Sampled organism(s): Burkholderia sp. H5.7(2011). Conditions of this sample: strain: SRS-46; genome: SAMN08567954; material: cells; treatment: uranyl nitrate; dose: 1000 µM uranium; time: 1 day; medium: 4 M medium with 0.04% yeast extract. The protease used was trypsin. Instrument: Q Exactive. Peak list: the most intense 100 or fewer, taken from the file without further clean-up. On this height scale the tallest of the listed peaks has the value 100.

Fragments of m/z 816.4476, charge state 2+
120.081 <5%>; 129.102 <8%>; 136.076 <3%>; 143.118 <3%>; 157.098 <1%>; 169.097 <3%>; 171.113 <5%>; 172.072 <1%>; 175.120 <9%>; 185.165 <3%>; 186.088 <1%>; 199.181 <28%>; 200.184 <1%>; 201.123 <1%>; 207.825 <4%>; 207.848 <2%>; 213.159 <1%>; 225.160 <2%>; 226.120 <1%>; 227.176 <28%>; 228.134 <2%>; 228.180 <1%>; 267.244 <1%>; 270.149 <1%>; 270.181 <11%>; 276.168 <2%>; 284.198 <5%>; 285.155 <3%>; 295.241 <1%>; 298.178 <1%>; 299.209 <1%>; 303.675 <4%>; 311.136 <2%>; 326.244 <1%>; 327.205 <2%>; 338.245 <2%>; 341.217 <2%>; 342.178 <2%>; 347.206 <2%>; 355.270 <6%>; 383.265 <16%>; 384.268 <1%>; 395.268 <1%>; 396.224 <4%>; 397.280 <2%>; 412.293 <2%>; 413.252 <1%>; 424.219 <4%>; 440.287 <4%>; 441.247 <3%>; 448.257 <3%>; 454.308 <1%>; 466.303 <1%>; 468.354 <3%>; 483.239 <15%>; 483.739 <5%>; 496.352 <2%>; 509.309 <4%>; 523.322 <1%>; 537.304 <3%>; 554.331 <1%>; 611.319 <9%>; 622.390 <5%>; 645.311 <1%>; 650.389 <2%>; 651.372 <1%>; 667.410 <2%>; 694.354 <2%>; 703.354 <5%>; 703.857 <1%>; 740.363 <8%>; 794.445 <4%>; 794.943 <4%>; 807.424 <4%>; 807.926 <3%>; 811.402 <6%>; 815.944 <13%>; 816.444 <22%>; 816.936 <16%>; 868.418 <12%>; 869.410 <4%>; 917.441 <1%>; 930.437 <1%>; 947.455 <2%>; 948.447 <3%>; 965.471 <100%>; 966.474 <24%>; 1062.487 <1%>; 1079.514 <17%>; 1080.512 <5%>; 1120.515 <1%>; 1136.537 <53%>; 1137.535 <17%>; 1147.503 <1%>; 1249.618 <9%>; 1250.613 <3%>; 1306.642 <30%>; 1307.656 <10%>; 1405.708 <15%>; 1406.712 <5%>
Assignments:
mz,ion
175.12,y1+
276.17,y2+
347.21,y3+
448.26,y4+
611.32,y5+
740.36,y6+
811.40,y7+
868.42,y8+
965.47,y9+
483.24,y9++
1079.51,y10+
1136.54,y11+
1249.62,y12+
1306.64,y13+
1405.71,y14+
703.35,y14++
227.18,b2+
326.24,b3+
383.27,b4+
496.35,b5+
667.41,b7+
947.46,y9-H2O+
948.45,y9-NH3+
1062.49,y10-NH3+
645.31,y13-NH3++
694.35,y14-H2O++
650.39,b7-NH3+
199.18,a2+
355.27,a4+
468.35,a5+
816.44,prec++
129.10,internal-VG-CO
143.12,internal-GL-CO
157.10,internal-VG
171.11,internal-GL
172.07,internal-GN
185.17,internal-IV-CO
213.16,internal-IV
226.12,internal-PGA
228.13,internal-GLG
270.18,internal-IVG
285.16,internal-LGN
327.21,internal-VGLG
342.18,internal-GLGN
136.08,imm(Y)
200.18,a2+ isotope
228.18,b2+ isotope
384.27,b4+ isotope
483.74,y9++ isotope
703.86,y14++ isotope
966.47,y9+ isotope
1080.51,y10+ isotope
1137.54,y11+ isotope
1250.61,y12+ isotope
1307.66,y13+ isotope
1406.71,y14+ isotope
Call: LIVGLGNPGAEYTATR (99%)
Mods: none | Calculated mass: 1630.8679 Da | Precursor error: +7.8 ppm | Intensity explained: 81% | Cleavages seen: 14 of 15 | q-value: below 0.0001 | Residues whose order the peaks leave open: none